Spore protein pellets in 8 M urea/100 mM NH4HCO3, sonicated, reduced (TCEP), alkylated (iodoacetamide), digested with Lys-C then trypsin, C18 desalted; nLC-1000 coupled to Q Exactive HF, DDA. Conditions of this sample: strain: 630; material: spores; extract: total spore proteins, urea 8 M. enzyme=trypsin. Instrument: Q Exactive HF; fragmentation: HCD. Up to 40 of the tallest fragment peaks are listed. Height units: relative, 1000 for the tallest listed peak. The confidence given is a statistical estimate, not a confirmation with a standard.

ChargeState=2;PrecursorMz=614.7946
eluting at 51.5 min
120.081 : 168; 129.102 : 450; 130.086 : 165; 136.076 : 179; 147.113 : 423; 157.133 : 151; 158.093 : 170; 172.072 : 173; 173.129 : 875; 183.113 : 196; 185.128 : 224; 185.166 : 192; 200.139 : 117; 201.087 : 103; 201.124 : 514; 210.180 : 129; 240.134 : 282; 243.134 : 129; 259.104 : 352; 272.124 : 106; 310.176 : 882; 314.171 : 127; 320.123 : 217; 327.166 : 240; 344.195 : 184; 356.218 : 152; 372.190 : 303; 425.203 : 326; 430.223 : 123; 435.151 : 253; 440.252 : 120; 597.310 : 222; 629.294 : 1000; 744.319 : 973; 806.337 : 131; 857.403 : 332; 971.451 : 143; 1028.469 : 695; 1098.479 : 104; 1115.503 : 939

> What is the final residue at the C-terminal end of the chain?
Lysine, K.

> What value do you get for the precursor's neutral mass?
The calculation (m/z − 1.00728) × 2 returns 1227.575 Da.

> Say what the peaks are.
120.081 [imm F]; 129.102 [y1-H2O]; 130.086 [y1-NH3]; 136.076 [imm Y]; 147.113 [y1]; 172.072 [internal GN]; 173.129 [a2]; 183.113 [b2-H2O]; 201.124 [b2]; 240.134 [b3-H2O]; 259.104 [internal SGN]; 310.176 [y2]; 320.123 [internal DGF]; 344.195 [a4]; 372.190 [b4]; 425.203 [y3]; 435.151 [internal DGFD]; 629.294 [y5]; 744.319 [y6]; 857.403 [y7]; 971.451 [y8]; 1028.469 [y9]; 1098.479 [y10-NH3]; 1115.503 [y10]

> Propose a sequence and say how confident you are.
ISGNIDGFDYK
Est. probability: 99%

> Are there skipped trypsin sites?
Zero.

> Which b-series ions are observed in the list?
b2 and b4.

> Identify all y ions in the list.
y1, y2, y3, y5, y6, y7, y8, y9 and y10.